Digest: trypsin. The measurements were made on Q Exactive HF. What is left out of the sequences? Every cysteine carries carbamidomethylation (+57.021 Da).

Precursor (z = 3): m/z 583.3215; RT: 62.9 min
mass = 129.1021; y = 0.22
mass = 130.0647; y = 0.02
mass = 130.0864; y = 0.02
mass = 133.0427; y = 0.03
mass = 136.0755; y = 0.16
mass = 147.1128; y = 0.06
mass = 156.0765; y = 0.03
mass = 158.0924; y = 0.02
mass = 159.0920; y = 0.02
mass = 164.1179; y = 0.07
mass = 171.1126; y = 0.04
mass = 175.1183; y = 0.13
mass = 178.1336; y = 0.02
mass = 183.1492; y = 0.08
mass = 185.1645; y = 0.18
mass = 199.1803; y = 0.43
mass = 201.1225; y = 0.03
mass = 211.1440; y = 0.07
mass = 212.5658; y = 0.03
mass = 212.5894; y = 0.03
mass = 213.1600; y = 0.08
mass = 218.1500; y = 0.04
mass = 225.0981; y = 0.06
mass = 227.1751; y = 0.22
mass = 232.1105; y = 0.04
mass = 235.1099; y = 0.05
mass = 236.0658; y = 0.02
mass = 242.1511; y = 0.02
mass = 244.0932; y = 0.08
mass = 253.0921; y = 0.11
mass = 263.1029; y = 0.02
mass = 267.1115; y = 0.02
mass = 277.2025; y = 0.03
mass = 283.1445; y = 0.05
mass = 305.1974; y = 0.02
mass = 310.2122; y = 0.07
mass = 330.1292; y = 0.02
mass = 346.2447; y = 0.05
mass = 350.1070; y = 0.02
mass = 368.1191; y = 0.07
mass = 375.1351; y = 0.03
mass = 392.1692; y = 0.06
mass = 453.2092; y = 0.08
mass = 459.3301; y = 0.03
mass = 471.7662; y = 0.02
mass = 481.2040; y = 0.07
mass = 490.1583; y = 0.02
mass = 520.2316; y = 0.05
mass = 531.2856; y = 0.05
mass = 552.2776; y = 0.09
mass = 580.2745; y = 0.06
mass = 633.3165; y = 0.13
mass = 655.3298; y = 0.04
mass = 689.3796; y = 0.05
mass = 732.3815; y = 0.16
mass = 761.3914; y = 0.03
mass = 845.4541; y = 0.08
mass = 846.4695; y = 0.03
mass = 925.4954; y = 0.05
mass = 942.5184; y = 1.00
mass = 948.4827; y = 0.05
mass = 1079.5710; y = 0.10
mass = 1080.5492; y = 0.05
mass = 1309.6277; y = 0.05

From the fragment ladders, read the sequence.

Precursor m/z 583.3215 at 3+ works out to 1746.943 Da neutral mass.

The y series goes from the C-terminus, and its starting value is water plus a proton (19.018):
y1 175.1183: +156.1005 = R
y3 392.1692: +217.0509 = perhaps C(+57.02) + G (order unknown)
y4 520.2316: +128.0624 = Q
y5 633.3165: +113.0849 = L/I
y6 732.3815: +99.0650 = V
y7 845.4541: +113.0726 = L/I
y8 942.5184: +97.0643 = P
y9 1079.5710: +137.0526 = H
y11 1309.6277: +230.0567 = perhaps D + D
Last y ion to whole peptide (MH+): 438.32 = a gap that this step does not resolve

Sequence with mass gaps: {438.32}{230.0567}HPLVLQ{217.0509}R. Each L may be isoleucine.

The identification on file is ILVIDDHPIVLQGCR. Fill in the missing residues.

438.32: ILVI, 438.321 by calculation
230.0567: DD, 230.054 by calculation
217.0509: GC[+57.0215], 217.052 by calculation
The peptide's calculated mass is 1746.945 Da.

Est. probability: 99%
Fragment ions: 133.04 (imm(C(cam))); 158.09 (y1-NH3); 175.12 (y1); 183.15 (int(PI-CO)); 185.16 (int(LV-CO)); 199.18 (a2); 211.14 (int(PI)); 213.16 (int(LV)); 225.10 (int(DH-CO)); 227.18 (b2); 242.15 (int(LQ)); 253.09 (int(DH)); 310.21 (int(PIV)); 368.12 (int(DDH)); 392.17 (y3); 471.77 (y8++); 481.20 (int(IDDH)); 520.23 (y4); 633.32 (y5); 655.33 (y11++); 732.38 (y6); 761.39 (y13++); 845.45 (y7); 925.50 (y8-NH3); 942.52 (y8); 1079.57 (y9); 1309.63 (y11)